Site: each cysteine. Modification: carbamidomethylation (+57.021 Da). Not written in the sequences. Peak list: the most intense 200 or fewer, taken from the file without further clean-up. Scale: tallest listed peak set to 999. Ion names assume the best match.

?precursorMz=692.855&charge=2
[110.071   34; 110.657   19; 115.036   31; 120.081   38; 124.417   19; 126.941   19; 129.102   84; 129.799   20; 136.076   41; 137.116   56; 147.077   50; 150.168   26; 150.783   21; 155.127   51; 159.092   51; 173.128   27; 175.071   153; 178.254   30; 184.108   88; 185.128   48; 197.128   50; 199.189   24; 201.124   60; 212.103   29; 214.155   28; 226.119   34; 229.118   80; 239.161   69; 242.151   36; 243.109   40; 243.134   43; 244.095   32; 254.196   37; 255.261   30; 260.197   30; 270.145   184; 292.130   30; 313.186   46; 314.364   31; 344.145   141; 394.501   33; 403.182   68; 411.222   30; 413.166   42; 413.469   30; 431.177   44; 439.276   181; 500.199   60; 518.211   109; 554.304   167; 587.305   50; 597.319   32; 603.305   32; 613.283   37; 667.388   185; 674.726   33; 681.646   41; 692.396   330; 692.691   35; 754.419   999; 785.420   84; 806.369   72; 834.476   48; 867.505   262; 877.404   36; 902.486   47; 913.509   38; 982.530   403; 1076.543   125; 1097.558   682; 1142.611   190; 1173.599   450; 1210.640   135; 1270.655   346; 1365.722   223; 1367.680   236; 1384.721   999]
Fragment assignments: [(155.127, "y1 +K[+8.0142]"), (254.196, "y2 +V"), (439.276, "y4 +GQ"), (554.304, "y5 +D"), (667.388, "y6 +I"), (754.419, "y7 +S"), (867.505, "y8 +L"), (982.530, "y9 +D"), (1097.558, "y10 +D"), (1210.640, "y11 +L"), (175.071, "b2 +SS"), (403.182, "b4 +LD"), (518.211, "b5 +D"), (137.116, "y1-H2O"), (270.145, "b3-H2O"), (500.199, "b5-H2O"), (613.283, "b6-H2O"), (147.077, "a2"), (173.128, "internal SL-CO"), (201.124, "internal SL"), (229.118, "internal LD"), (344.145, "internal LDD"), (431.177, "internal SLDD")]
Best hit: SSLDDLSIDGQVK[+8.0142]
Match probability: 0.99
Alternative assignments: none in contention
Modified residues: a heavy SILAC label on K13 | Intensity explained: 47% | Cleavages seen: 10 of 12 | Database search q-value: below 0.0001 | Organism: Homo sapiens | Neutral mass: 1383.695 Da | Stretches of unproven order: G10-Q11

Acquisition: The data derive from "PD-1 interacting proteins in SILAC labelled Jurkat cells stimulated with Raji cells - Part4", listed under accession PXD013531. Sample: Homo sapiens. Digested with trypsin. Data acquired on Orbitrap Fusion Lumos. Charge deconvolution was applied to those fragments whose charge was readable.